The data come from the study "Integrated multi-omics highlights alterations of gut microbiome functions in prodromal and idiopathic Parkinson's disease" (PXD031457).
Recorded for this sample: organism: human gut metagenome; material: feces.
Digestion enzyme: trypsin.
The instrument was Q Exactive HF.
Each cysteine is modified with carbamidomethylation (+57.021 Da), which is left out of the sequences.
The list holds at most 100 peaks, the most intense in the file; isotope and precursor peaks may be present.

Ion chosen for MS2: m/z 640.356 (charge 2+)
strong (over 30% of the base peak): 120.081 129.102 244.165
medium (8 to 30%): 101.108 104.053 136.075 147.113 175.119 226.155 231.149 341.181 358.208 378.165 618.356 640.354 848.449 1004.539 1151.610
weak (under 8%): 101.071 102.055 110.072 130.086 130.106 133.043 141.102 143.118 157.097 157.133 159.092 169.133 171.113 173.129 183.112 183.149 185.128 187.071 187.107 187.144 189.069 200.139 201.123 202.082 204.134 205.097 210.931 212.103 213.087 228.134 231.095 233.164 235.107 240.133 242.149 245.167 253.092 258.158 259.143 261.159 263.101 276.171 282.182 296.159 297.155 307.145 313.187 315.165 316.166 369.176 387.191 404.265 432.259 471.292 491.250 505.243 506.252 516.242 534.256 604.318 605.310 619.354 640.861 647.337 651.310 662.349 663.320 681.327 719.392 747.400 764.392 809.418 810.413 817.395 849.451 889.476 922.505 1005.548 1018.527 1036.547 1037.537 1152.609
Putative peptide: not identified
Precursor neutral mass: 1278.697 Da